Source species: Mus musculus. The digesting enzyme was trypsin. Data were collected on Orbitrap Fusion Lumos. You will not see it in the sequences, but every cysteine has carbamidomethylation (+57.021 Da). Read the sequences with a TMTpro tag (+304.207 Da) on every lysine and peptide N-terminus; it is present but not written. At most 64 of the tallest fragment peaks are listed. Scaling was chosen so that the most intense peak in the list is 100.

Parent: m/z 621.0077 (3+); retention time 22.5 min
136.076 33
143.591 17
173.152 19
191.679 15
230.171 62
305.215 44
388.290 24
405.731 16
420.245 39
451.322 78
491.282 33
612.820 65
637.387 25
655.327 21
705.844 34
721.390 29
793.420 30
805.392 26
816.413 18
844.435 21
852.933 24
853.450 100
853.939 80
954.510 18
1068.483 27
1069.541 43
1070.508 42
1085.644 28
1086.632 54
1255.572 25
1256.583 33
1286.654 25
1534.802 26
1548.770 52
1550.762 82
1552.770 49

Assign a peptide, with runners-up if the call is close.
DAYRPTTDADK 99%

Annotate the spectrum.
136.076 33 Imm-Y
143.591 17 unknown
173.152 19 unknown
191.679 15 unknown
230.171 62 unknown
305.215 44 cleaved tag
388.290 24 unknown
405.731 16 b4²⁺
420.245 39 b1
451.322 78 y1
491.282 33 b2
612.820 65 b8²⁺
637.387 25 y3
655.327 21 unknown
705.844 34 b10²⁺
721.390 29 y10²⁺
793.420 30 b4-NH3
805.392 26 unknown
816.413 18 unknown
844.435 21 unknown
852.933 24 unknown
853.450 100 unknown
853.939 80 unknown
954.510 18 y6
1068.483 27 unknown
1069.541 43 unknown
1070.508 42 unknown
1085.644 28 unknown
1086.632 54 unknown
1255.572 25 unknown
1256.583 33 unknown
1286.654 25 unknown
1534.802 26 unknown
1548.770 52 unknown
1550.762 82 unknown
1552.770 49 unknown

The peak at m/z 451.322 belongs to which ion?
m/z 451.322 is identified as y1, representing the last residue (K), charge 1+.